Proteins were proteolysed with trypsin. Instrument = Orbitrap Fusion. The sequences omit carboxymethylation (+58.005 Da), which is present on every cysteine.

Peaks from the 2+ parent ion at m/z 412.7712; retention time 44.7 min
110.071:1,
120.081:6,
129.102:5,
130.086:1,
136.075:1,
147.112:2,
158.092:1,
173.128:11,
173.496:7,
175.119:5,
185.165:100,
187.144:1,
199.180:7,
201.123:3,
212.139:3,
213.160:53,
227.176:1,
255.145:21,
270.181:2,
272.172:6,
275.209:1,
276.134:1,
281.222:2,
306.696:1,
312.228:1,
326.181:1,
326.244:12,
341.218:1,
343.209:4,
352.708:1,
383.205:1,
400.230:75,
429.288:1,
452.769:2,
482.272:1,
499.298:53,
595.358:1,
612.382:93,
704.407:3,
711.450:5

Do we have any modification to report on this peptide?
Negative.

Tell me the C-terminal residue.
Arginine, i.e. R.

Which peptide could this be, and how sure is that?
LVLVGAPR [confident, 99%]

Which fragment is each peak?
* 158.092 = y1-NH3
* 175.119 = y1
* 185.165 = a2
* 213.160 = b2
* 255.145 = y2-NH3
* 270.181 = internal LVG
* 272.172 = y2
* 306.696 = y6^2
* 312.228 = internal VLV
* 326.181 = y3-NH3
* 326.244 = b3
* 341.218 = internal LVGA
* 343.209 = y3
* 383.205 = y4-NH3
* 400.230 = y4
* 482.272 = y5-NH3
* 499.298 = y5
* 595.358 = y6-NH3
* 612.382 = y6
* 711.450 = y7